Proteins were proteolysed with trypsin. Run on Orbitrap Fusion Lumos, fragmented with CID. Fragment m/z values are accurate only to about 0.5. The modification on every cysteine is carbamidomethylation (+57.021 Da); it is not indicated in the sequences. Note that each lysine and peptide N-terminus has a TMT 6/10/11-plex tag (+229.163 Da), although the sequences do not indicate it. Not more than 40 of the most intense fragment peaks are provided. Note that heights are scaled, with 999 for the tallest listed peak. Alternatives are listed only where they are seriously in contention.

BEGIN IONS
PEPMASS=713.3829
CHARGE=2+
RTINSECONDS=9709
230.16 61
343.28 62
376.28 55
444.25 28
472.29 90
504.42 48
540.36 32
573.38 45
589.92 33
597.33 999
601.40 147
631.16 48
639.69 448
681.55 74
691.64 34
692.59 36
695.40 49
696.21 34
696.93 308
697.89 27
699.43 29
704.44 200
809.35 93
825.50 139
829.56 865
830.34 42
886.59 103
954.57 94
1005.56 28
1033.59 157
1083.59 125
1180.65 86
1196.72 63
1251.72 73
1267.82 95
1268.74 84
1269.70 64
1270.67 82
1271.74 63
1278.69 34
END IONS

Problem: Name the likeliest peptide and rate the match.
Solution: LEEIDGFFAR - 99%

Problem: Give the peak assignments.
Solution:
343.28 b1
376.28 y3-NH3
444.25 a2
472.29 b2
540.36 y4
573.38 a3
597.33 y5
601.40 b3
695.40 y6-NH3
704.44 prec-H2O++
825.50 y7
829.56 b5
886.59 b6
954.57 y8
1005.56 a7
1033.59 b7
1083.59 y9
1180.65 b8
1251.72 b9

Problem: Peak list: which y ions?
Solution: y4, y5, y7, y8 and y9.

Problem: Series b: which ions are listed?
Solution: b1, b2, b3, b5, b6, b7, b8 and b9.